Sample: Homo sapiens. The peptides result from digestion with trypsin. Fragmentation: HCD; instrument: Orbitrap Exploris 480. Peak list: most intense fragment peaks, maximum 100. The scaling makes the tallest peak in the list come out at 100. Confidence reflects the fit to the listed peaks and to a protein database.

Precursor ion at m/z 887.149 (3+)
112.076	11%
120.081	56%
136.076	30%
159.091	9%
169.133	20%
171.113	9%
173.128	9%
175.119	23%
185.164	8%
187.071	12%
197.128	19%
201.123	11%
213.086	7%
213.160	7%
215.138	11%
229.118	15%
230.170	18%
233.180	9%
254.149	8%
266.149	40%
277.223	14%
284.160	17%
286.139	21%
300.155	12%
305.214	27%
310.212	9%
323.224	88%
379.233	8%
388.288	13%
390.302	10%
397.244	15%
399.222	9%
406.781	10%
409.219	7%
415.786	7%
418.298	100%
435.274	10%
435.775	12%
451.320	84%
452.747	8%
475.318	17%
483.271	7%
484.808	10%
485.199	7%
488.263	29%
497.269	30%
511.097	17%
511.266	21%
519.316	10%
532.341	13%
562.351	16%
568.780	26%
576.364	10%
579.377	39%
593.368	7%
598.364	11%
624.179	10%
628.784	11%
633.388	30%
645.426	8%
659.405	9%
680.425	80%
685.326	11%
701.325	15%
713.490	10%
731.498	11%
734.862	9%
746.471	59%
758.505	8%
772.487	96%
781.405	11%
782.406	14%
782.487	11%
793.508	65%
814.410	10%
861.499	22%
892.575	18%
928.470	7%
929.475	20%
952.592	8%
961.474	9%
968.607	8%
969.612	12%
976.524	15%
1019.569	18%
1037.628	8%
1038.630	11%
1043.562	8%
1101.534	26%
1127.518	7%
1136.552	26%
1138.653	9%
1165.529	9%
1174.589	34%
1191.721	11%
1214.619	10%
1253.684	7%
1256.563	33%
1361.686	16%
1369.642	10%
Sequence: [+304.2071]-LGGTIDDC[+47.9847]ELVEGLVLTQK[+304.2071] (prob. 0.90)
Formula: C102[13C]14H197N23[15N]4O40S
Calculated mass: 2658.4283 Da
Explained intensity: 37%
Backbone bonds with an ion: 16 of 18
From protein: T-complex protein 1 subunit delta (CCT4, P50991)
Location: 214-232
Stretches of unproven order: E12-L14
Peak identities:
451.320  y1
579.377  y2
680.425  y3
793.508  y4
892.575  y5
1191.721  y8
418.298  b1
475.318  b2
532.341  b3
633.388  b4
746.471  b5
861.499  b6
976.524  b7
1127.518  b8
1256.563  b9
1369.642  b10
562.351  y2-NH3
390.302  a1
286.139  internal-VEG
300.155  internal-EGL
399.222  internal-LVEG
511.097  internal-DDC[+47.9847]E
305.214  whole tag